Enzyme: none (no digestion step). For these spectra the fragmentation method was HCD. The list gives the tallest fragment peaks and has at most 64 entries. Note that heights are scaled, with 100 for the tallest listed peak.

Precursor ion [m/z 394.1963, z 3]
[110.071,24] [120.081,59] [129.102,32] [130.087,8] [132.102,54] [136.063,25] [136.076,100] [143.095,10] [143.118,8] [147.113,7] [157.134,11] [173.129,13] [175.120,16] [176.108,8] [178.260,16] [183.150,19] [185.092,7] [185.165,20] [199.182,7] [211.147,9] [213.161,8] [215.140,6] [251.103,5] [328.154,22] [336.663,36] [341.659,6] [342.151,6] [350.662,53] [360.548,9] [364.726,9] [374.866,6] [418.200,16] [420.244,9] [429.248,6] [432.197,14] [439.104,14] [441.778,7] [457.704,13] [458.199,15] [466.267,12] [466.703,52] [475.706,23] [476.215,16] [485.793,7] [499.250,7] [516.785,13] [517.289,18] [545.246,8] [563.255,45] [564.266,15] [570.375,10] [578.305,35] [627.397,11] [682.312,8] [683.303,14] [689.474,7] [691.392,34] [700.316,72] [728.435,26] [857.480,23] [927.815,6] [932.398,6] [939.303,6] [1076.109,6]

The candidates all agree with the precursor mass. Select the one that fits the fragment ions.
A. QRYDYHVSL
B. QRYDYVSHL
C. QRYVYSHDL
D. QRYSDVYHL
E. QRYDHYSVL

Best fit: E
How many b and y ions does each candidate match? 3 for A, 2 for B, 1 for C, 1 for D and 6 for E.

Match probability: 99%
Peak assignments:
136.076  Y immonium
700.316  b5
132.102  y1
350.662  b5++
466.703  b7-H2O++
563.255  b4
110.071  H immonium
475.706  b7++
432.197  b6++
682.312  b5-H2O
213.161  y2-H2O
545.246  b4-H2O
932.398  b7-H2O
342.151  b5-NH3++
341.659  b5-H2O++